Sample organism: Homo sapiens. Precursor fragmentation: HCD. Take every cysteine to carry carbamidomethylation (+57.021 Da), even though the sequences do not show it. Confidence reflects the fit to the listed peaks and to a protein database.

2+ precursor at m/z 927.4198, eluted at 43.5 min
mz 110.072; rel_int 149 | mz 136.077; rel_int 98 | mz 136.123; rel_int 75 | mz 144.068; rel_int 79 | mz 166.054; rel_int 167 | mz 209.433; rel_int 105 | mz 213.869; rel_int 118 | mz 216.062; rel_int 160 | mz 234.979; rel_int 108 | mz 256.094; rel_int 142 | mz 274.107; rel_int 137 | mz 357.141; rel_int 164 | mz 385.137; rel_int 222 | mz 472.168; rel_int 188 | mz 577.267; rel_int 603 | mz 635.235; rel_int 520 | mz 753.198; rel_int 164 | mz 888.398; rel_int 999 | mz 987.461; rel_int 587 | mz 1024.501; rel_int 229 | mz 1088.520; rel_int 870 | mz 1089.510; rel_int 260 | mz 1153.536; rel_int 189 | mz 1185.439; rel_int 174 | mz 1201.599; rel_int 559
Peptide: DGTESYLTVSSHPNSLM[Oxidation] - 90%
Chemical formula: C77H120N20O31S | Precursor error: +5.5 ppm | Bonds covered: 7 of 16 | Protein: Serine/threonine-protein kinase PLK1 (PLK1, P53350) | Position in protein: 457-473 | Species: Homo sapiens | Neutral mass: 1852.825 Da | Residues the ladder does not order: D1-T3, E4-Y6, S10-H12, P13-L16
Annotation:
- 110.072: immonium H
- 136.077: immonium Y
- 166.054: y1+
- 256.094: b3-H2O+
- 274.107: b3+
- 385.137: b4-H2O+
- 472.168: b5-H2O+
- 577.267: y5+
- 635.235: b6-H2O+
- 888.398: y8+
- 987.461: y9+
- 1088.520: y10+
- 1201.599: y11+